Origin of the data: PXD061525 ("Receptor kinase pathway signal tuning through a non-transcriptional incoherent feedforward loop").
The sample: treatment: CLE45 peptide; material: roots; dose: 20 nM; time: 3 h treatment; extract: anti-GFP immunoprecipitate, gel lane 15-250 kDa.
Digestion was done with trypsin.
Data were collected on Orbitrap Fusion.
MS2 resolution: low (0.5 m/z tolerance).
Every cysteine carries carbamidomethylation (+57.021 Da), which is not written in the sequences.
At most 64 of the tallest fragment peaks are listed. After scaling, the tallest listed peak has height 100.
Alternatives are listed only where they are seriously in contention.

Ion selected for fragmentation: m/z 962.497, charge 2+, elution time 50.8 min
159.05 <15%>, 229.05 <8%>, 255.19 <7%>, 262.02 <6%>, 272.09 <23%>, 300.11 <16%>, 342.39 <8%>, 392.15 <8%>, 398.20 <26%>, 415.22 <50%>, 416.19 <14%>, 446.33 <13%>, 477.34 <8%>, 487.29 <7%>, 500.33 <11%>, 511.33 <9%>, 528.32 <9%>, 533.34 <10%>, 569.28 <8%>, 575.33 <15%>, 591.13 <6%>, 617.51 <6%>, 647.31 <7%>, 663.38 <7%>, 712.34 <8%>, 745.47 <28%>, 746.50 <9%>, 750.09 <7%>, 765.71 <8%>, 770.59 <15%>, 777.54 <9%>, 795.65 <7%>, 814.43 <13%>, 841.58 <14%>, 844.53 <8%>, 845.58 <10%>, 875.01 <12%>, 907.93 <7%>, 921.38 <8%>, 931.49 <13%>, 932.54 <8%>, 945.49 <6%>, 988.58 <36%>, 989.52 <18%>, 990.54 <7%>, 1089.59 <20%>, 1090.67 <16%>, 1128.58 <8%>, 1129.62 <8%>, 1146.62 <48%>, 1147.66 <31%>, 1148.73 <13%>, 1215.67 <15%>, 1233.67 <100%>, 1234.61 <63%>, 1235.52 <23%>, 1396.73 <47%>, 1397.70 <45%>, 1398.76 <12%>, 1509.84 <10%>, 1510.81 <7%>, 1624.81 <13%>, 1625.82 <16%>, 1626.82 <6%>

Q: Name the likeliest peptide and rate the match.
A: {"WLDLYSGTGSVGIEAISR": "99%"}

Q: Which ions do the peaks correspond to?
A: {"a2": 272.09, "b2": 300.11, "b3-17": 398.20, "b3": 415.22, "b3 13C": 416.19, "y4": 446.33, "a4": 500.33, "b4": 528.32, "y5": 575.33, "y13(2+)": 617.51, "a5": 663.38, "y7": 745.47, "y7 13C": 746.50, "y8": 844.53, "y9": 931.49, "y9 13C": 932.54, "y10": 988.58, "y10 13C": 989.52, "y11": 1089.59, "y11 13C": 1090.67, "y12-18": 1128.58, "y12-17": 1129.62, "y12": 1146.62, "y12 13C": 1147.66, "y13-18": 1215.67, "y13": 1233.67, "y13 13C": 1234.61, "y14": 1396.73, "y14 13C": 1397.70, "y15": 1509.84, "y15 13C": 1510.81, "y16": 1624.81, "y16 13C": 1625.82}

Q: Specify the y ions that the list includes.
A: y4, y5, y7, y8, y9, y10, y11, y12, y13, y14, y15 and y16.

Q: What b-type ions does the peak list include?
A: b2, b3 and b4.

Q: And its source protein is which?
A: procollagen-proline 4-dioxygenase (AT9943_LOCUS12296, A0A7G2ERG3), residues 792 to 809; number of other genes with the same peptide: 2.